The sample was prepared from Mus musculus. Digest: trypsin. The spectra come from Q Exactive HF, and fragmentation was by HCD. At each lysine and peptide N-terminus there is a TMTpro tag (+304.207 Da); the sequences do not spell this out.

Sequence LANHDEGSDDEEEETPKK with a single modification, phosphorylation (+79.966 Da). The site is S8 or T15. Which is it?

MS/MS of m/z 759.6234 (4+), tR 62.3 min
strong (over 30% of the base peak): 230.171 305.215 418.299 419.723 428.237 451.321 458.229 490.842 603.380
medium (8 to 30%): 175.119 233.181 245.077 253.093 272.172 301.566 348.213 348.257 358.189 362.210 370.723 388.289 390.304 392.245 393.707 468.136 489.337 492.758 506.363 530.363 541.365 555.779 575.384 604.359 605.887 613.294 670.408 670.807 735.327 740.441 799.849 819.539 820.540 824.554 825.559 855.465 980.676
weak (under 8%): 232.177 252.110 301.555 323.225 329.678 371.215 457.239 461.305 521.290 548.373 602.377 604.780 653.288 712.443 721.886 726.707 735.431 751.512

S8 is the modified position, so the peptide reads LANHDEGS(+79.97)DDEEEETPKK. The evidence from y4++ at 541.365, y5++ at 605.887 and y6++ at 670.408 fits S8 and not T15.

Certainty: 0.99
Matched peaks: 245.08 -> int DE | 252.11 -> int NH | 253.09 -> int HD | 305.22 -> cleaved tag | 362.21 -> b4-NH3++ | 370.72 -> b4++ | 390.30 -> a1+ | 418.30 -> b1+ | 419.72 -> b5-NH3++ | 428.24 -> b5++ | 451.32 -> y1+ | 489.34 -> b2+ | 490.84 -> y3++ | 492.76 -> b6++ | 530.36 -> int PK | 541.37 -> y4++ | 555.78 -> b8-H3PO4++ | 575.38 -> a3+ | 603.38 -> b3+ | 605.89 -> y5++ | 613.29 -> b9-H3PO4++ | 670.41 -> y6++ | 670.81 -> b10-H3PO4++ | 712.44 -> a4+ | 735.33 -> b11-H3PO4++ | 740.44 -> b4+ | 799.85 -> b12-H3PO4++ | 855.47 -> b5+ | 980.68 -> y3+